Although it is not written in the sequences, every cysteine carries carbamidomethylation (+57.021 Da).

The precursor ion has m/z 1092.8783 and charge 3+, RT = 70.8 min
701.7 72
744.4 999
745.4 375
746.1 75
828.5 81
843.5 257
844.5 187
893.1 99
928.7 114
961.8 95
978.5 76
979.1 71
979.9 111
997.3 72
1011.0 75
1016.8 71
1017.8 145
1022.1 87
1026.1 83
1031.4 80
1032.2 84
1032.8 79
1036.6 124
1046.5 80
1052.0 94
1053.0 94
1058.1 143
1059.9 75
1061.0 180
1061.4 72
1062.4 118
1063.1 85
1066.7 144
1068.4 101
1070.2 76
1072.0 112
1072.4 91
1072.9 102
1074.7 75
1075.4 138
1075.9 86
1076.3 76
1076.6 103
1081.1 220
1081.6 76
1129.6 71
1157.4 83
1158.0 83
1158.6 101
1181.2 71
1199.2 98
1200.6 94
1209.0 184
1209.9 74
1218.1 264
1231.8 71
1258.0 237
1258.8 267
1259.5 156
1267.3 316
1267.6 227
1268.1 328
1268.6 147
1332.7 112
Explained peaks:
744.4 y7
843.5 y8 +V
893.1 y17++
928.7 y18++ +A
1072.0 y20++ +TW
961.8 b18++
1011.0 b19++ +V
1267.3 b24++
1258.0 y24++ or b24-H2O++
745.4 y7 M+1
Best hit: ETAAELFGEEGTWARGESVVSNLVPVQSASR
P(correct): 0.90
Formula: C141H222N40O50
Bonds covered: 7 of 30
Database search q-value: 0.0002
Observed mass: 3275.613 Da
Order not fixed by the main ion series: E1-G11, T12-W13, R15-S18, V20-L23, P25-R31

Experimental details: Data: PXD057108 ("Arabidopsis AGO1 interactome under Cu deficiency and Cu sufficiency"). Source species: Arabidopsis thaliana. Conditions of this sample: strain: Col-0; material: seedlings; time: 12 days growth; extract: Strep-Tactin affinity purification of TST-AGO1 complexes. The enzyme used for digestion was trypsin. The measurements used Orbitrap Fusion as the mass spectrometer and CID for fragmentation. MS2 resolution: low (0.5 m/z tolerance).